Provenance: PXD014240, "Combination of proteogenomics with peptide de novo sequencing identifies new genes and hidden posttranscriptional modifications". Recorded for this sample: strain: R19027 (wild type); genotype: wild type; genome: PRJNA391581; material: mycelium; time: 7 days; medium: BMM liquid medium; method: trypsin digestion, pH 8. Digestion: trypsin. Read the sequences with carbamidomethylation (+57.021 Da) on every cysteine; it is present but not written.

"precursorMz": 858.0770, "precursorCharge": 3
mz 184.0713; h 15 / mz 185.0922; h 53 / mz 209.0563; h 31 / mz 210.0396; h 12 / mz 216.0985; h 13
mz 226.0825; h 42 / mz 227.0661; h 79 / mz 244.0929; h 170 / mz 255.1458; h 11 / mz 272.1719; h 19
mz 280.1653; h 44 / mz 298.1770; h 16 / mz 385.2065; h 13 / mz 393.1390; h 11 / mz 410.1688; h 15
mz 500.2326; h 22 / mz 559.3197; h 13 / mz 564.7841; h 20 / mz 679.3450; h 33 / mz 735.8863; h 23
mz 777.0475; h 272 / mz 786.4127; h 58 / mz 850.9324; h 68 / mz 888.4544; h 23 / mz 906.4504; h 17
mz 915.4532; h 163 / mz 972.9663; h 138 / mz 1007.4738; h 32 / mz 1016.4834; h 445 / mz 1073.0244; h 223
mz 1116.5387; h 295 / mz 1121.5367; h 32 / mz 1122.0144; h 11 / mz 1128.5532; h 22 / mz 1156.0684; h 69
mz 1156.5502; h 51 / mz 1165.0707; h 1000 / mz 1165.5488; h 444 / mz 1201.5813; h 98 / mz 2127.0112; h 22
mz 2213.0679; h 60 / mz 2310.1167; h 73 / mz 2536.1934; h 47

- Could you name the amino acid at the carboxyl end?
  That is arginine (R).

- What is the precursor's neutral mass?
  Multiplying (m/z − 1.00728) by 3 gives a neutral mass of 2571.209 Da.

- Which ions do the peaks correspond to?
  272.17 y(2) +PR | 559.32 y(5) +SSI | 280.17 y(5)^2 | 888.45 y(8) +NSQ | 1201.58 y(11) +PSE | 679.35 y(12)^2 +R | 735.89 y(13)^2 +L | 786.41 y(14)^2 +T | 850.93 y(15)^2 +E | 915.45 y(16)^2 +E | 972.97 y(17)^2 +D | 1016.48 y(18)^2 +S | 1073.02 y(19)^2 +L | 1116.54 y(20)^2 +S | 1165.07 y(21)^2 +P | 777.05 y(21)^3 | 244.09 b(2) +DQ | 255.15 y(2)-NH3 | 906.45 y(16)-H2O^2 | 1007.47 y(18)-H2O^2 | 1156.07 y(21)-H2O^2 | 1156.55 y(21)-NH3^2 | 226.08 b(2)-H2O | 227.07 b(2)-NH3 | 410.17 b(4)-H2O | 216.10 a(2) | 185.09 int. PS | 298.18 int. PSL | 385.21 int. PSLS | 500.23 int. PSLSD

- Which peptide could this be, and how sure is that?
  {"DQPSLSDEETLRPSENSQSSIPR": "99%"}